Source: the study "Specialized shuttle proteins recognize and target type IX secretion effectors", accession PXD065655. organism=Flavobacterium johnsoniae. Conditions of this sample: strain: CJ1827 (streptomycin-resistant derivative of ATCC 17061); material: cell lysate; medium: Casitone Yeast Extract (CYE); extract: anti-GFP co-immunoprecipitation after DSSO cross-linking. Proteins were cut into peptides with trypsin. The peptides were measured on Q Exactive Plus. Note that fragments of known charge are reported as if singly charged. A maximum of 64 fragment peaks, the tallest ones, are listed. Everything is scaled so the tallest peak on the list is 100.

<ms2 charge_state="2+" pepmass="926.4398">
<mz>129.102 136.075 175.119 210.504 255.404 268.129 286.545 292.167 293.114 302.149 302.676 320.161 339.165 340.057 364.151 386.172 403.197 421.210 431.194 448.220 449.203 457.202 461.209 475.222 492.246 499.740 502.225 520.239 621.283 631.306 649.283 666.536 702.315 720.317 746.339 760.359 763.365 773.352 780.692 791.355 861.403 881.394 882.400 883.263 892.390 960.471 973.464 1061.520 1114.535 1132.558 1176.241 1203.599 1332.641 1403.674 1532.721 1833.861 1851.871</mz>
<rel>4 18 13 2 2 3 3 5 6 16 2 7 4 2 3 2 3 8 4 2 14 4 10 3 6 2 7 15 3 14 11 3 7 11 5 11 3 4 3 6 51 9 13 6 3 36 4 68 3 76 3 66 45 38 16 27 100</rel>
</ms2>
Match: K(fo)YEAEAATVTEAVNGDR
Match confidence: toss-up, 55%
Close rivals: (fo)-KYEAEAATVTEAVNGDR (long shot, 35%)
Fragment matches, assuming the first: 175.12 (y1), 461.21 (y4), 760.36 (y7), 861.40 (y8), 960.47 (y9), 1061.52 (y10), 1132.56 (y11), 1203.60 (y12), 1332.64 (y13), 1403.67 (y14), 1532.72 (y15), 320.16 (b2), 449.20 (b3), 520.24 (b4), 649.28 (b5), 720.32 (b6), 791.36 (b7), 1114.54 (y11-H2O), 302.15 (b2-H2O), 431.19 (b3-H2O), 502.23 (b4-H2O), 702.32 (b6-H2O), 773.35 (b7-H2O), 973.46 (b9-H2O), 129.10 (a1), 292.17 (a2), 421.21 (a3), 492.25 (a4), 621.28 (a5), 763.37 (a7), 1851.87 (p), 293.11 (internal YE), 364.15 (internal YEA), 136.08 (Imm-Y)